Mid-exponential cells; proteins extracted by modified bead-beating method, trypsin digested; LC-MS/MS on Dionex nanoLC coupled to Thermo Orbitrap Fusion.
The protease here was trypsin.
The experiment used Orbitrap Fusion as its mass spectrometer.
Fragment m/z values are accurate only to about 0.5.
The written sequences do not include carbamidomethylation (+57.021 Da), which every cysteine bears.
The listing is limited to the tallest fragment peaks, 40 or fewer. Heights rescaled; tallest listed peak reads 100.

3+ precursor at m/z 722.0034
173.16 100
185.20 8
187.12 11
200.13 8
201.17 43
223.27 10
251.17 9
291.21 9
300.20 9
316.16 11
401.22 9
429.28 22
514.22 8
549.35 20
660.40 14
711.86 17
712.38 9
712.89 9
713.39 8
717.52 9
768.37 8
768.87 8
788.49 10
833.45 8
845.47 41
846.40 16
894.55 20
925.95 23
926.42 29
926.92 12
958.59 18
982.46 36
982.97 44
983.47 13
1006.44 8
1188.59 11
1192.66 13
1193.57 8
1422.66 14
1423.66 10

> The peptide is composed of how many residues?
Peptide length = 21 residues.

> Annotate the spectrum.
291.21,y3
660.40,y6
788.49,y8
845.47,y9
1188.59,y12
1422.66,y14
711.86,y14(2+)
768.37,y15(2+)
925.95,y18(2+)
982.46,y19(2+)
201.17,b2
717.52,b14(2+)
173.16,a2
958.59,y10 or b9-18
846.40,y9 13C
1423.66,y14 13C

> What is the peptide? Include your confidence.
TVLGEEISM[Oxidation]DDLGGAMTHGSK
Conf.: 99%

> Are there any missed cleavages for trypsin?
No missed cleavages.

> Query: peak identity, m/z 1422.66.
The ion observed at m/z 1422.66 is y14. It represents the last 14 residues (SMDDLGGAMTHGSK), charge 1+.